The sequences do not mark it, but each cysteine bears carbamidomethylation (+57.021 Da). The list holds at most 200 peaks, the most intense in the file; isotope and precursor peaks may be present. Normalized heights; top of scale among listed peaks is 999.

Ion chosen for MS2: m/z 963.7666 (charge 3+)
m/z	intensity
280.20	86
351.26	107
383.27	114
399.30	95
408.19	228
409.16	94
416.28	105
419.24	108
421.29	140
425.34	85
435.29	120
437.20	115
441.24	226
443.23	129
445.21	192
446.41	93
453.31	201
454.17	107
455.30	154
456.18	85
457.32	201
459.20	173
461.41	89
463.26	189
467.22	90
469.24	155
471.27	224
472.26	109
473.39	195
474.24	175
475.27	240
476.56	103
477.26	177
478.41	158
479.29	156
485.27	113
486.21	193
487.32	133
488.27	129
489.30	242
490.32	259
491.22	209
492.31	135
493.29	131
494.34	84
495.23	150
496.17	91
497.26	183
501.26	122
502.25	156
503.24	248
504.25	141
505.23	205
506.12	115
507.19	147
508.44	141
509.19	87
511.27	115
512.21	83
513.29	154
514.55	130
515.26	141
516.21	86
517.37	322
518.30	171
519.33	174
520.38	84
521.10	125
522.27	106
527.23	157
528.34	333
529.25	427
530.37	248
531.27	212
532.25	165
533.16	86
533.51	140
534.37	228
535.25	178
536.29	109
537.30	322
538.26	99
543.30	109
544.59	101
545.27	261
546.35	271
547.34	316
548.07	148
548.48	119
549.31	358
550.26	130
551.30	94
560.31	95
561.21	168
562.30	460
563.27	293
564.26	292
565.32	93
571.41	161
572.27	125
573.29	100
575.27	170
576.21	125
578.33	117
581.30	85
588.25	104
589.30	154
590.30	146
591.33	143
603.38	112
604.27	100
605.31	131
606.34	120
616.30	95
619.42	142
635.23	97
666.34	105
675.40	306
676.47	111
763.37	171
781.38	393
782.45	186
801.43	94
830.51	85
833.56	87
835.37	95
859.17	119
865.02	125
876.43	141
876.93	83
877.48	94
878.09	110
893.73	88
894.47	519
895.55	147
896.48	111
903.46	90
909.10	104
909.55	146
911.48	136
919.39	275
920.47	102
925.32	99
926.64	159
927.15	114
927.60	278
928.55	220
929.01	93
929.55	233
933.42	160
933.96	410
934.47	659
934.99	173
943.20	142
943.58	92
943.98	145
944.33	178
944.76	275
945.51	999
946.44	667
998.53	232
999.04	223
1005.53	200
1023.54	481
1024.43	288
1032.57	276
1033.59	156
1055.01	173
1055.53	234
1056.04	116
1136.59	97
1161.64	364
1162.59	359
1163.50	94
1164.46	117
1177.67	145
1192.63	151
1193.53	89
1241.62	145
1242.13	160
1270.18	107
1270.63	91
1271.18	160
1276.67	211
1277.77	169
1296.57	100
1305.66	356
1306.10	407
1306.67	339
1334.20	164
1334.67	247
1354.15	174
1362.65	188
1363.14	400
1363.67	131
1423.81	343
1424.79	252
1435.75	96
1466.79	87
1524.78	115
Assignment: VEYAVLDELEDFTDNLELDEEGAGGF
Probability: 0.99
Elemental formula: C127H185N27O50
Theoretical neutral mass: 2888.2764 Da
Mass error: +0.6 ppm
Backbone bonds with an ion: 19 of 25
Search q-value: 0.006
Organism: Homo sapiens
Cleavage: one end was not made by the enzyme
Order taken from the database: V1-A4, D7-L9, D14-N15
Matched peaks: 280.20 = y3, 351.26 = y4, 408.19 = y5, 463.26 = b4, 519.33 = y6-18, 537.30 = y6, 538.26 = y6 isotope, 562.30 = b5, 666.34 = y7, 675.40 = b6, 676.47 = b6 isotope, 781.38 = y8, 782.45 = y8 isotope, 894.47 = y9, 895.55 = y9 isotope, 933.96 = b16(2+), 998.53 = b17(2+), 1005.53 = y10-18, 1023.54 = y10, 1024.43 = y10 isotope, 1032.57 = b9, 1033.59 = b9 isotope, 1136.59 = y11, 1161.64 = b10, 1241.62 = b21(2+), 1270.18 = b22(2+), 1276.67 = b11, 1277.77 = b11 isotope, 1305.66 = b23(2+), 1334.20 = b24(2+), 1362.65 = b25(2+), 1423.81 = b12, 1424.79 = b12 isotope, 1466.79 = y14, 1524.78 = b13

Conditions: Source species: Homo sapiens. The study identifies and quantifies phosphorylated peptides of the protein DGCR8 in control cells and in cells with coilin knocked down. DGCR8 was isolated as a band on an SDS-PAGE gel, digested in the gel and analysed by LC-MS/MS. There is one run per condition. Experimental condition: material: DGCR8 protein gel band; genotype: control; extract: in-gel tryptic digest. The proteins underwent trypsin digestion. Fragment spectra were generated by CID and measured on Orbitrap Fusion. Low-resolution MS/MS; allow 0.5 m/z on fragment masses.